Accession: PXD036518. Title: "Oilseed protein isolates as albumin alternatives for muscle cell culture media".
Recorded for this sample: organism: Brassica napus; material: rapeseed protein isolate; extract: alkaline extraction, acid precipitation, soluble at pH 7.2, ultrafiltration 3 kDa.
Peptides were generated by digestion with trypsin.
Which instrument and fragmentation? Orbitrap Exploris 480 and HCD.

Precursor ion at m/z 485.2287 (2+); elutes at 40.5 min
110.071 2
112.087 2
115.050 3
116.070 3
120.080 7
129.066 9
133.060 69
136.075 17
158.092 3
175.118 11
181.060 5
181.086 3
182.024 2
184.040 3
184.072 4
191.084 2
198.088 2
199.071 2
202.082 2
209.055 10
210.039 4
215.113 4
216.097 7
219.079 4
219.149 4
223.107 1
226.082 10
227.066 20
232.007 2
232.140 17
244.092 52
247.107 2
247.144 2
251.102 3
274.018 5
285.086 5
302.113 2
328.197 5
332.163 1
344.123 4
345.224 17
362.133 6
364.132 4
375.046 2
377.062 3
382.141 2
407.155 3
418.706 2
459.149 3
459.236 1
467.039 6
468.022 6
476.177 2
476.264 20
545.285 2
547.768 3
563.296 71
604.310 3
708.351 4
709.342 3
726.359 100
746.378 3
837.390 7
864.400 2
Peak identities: y1 +R at 175.118; y2 +G at 232.140; y3 +I at 345.224; y4 +M at 476.264; y5 +S at 563.296; y6 +Y at 726.359; b2 +DQ at 244.092; b3 +Y at 407.155; y1-NH3 at 158.092; y2-NH3 at 215.113; y3-NH3 at 328.197; y4-NH3 at 459.236; y5-H2O at 545.285; y6-H2O at 708.351; y7-NH3 at 837.390; y7-H2O^2+ at 418.706; b2-H2O at 226.082; b2-NH3 at 227.066; b4-H2O at 476.177; a2 at 216.097; int. SM-CO at 191.084; int. SM at 219.079; int. YS-CO at 223.107; int. YS at 251.102; int. SMI at 332.163; int. YSM-H2O at 364.132; int. YSM at 382.141; R-NH3 immonium at 112.087; Y immonium at 136.075
Suggested sequence: DQYSMIGR (99%)
Mods: none; Calculated monoisotopic mass: 968.4386 Da; Bond coverage: 6 of 7; Residues whose order the peaks leave open: D1-Q2